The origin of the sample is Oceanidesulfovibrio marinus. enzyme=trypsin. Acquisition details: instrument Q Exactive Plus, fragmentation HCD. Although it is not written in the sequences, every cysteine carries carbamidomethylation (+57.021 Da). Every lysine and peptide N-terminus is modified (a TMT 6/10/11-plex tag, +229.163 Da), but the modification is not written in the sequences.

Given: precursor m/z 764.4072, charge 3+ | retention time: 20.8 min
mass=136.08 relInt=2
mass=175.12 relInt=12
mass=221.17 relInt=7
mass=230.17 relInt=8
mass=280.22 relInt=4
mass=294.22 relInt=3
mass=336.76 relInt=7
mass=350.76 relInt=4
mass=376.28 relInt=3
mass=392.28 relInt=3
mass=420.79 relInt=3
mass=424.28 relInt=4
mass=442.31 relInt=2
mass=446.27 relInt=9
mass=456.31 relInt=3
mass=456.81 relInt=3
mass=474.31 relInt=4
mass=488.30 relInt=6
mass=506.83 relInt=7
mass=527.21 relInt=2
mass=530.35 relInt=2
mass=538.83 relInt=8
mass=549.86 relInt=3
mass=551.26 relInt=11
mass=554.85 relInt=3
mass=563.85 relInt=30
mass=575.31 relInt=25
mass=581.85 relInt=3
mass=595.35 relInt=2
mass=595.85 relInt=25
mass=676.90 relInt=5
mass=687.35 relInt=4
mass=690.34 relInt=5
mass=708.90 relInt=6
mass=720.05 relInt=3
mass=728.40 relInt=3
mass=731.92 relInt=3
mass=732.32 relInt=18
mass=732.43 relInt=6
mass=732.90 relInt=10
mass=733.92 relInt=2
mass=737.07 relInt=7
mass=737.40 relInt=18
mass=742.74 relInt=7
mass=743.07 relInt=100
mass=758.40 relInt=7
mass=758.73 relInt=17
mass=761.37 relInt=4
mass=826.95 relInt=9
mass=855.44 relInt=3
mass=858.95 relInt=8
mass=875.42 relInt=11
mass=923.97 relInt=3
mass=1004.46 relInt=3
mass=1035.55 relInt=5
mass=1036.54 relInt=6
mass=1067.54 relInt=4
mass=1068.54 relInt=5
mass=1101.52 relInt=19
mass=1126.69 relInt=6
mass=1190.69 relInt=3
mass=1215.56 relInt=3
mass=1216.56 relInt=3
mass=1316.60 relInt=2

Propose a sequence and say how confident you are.
KLM(+15.99)GATNPENADEGTIR [0.99]

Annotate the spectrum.
precursor-CH4SO+++ at 743.07; b7++ at 595.85; y5 at 575.31; y10 at 1101.52; precursor-NH3+++ at 758.73; y1 at 175.12; y10++ at 551.26; y8 at 875.42; y4 at 446.27; b12++ at 858.95; tag ion at 230.17; b6++ at 538.83; precursor-H2O+++ at 758.40; b9++ at 708.90; b5++ at 488.30; b7-CH4SO at 1126.69; y6 at 690.34; y7 at 761.37; b3++ at 424.28; b2++ at 350.76; b7 at 1190.69; y9 at 1004.46; y11 isotope at 1216.56; b1++ at 294.22; y11 at 1215.56; internal PENAD at 527.21; y12 at 1316.60

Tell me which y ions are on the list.
y1, y4, y5, y6, y7, y8, y9, y10, y11 and y12.

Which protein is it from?
Nucleoside diphosphate kinase (ndk, A0A6P1ZEC6), residues 87 to 103.